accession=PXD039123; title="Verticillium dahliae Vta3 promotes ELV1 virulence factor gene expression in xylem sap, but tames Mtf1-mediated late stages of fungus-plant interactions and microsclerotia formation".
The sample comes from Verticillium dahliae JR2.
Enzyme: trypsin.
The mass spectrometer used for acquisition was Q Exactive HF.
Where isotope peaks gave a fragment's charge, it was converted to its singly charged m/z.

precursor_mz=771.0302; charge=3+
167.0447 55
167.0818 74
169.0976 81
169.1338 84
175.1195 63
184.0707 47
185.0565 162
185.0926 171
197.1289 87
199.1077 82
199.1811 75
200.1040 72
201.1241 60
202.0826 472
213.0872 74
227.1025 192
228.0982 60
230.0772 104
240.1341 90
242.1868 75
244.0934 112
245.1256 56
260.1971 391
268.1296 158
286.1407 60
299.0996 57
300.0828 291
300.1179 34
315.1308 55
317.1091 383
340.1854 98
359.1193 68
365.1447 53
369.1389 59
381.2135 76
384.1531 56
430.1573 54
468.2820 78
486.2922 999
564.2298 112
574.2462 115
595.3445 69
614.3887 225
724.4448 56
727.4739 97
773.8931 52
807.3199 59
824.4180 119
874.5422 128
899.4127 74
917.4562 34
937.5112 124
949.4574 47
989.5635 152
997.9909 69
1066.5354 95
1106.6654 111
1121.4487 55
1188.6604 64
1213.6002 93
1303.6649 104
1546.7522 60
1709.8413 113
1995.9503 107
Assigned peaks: 260.1971 y(2)+, 486.2922 y(4)+, 614.3887 y(5)+, 727.4739 y(6)+, 874.5422 y(7)+, 989.5635 y(8)+, 1188.6604 y(10)+, 773.8931 y(13)++, 1709.8413 y(14)+, 949.4574 y(16)++, 997.9909 y(17)++, 202.0826 b(2)+, 317.1091 b(3)+, 242.1868 y(2)-H2O+, 468.2820 y(4)-H2O+, 184.0707 b(2)-H2O+, 185.0565 b(2)-NH3+, 299.0996 b(3)-H2O+, 300.0828 b(3)-NH3+, 167.0818 PS-H2O internal, 185.0926 PS internal, 199.1077 PE-CO internal, 200.1040 AQ internal, 213.0872 DP internal, 227.1025 PE internal, 230.0772 ND internal, 244.0934 DQ internal, 268.1296 PST-H2O internal, 286.1407 PST internal, 300.1179 DPS internal, 315.1308 QDA internal, 340.1854 PEI internal, 359.1193 DQD internal, 430.1573 DQDA internal, 564.2298 PSTYD internal
Ranking:
- SNDPSTYDQDAQDFLKPEIK (99%)
Mods: none
Calculated mass: 2310.0652 Da
Explained intensity: 71%
Protein: Phosphoglucomutase (BJF96_g7742, A0A2J8FEV0)
Species: Verticillium dahliae
Precursor neutral mass: 2310.069 Da